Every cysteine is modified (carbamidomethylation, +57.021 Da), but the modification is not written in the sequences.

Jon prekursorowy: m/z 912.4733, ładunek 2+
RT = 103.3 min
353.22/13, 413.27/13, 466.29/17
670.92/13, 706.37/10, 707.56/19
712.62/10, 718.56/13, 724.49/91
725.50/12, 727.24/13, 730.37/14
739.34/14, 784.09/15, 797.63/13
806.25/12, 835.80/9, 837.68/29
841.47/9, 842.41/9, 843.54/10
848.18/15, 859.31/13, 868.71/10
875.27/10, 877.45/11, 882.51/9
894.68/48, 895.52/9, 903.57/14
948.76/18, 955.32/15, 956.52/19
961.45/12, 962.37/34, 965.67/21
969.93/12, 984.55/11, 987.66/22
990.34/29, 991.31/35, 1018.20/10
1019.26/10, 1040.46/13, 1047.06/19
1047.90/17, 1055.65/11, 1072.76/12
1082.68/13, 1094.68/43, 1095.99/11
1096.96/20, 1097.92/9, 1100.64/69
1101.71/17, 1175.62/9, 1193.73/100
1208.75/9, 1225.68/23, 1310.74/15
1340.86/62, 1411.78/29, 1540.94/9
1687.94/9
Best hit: K(+8.01)FEWMEQLPLTSNGK(+8.01) (prob. 99%)
Formula: C70[13C]12H126N16[15N]4O24S | Calculated monoisotopic mass: 1822.9259 Da | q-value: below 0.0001 | Protein match: D-alanine--D-alanyl carrier protein ligase (dltA, A6QFE3) | Protein positions: 459-473 | Residues the ladder does not order: E3-W4, P9-L10, T11-K15
Fragment matches: 724.49 [y7], 837.68 [y8 +L], 965.67 [y9 +Q], 1094.68 [y10 +E], 1225.68 [y11 +M], 1540.94 [y13 +EW], 1687.94 [y14 +F], 730.37 [b5], 987.66 [b7 +EQ], 1100.64 [b8 +L], 1310.74 [b10 +PL], 841.47 [b6-H2O], 842.41 [b6-NH3], 1082.68 [b8-H2O], 413.27 [y4 or b3], 1411.78 [y12 or b11], 903.57 [precursor-H2O++], 725.50 [y7 isotope], 1101.71 [b8 isotope]

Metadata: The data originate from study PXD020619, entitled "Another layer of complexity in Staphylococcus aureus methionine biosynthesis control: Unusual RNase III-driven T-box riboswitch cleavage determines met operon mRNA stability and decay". organism=Staphylococcus aureus subsp. aureus str. Newman. Proteolysis was carried out with trypsin. Precursor fragmentation: CID. Fragment tolerance: 0.5 m/z.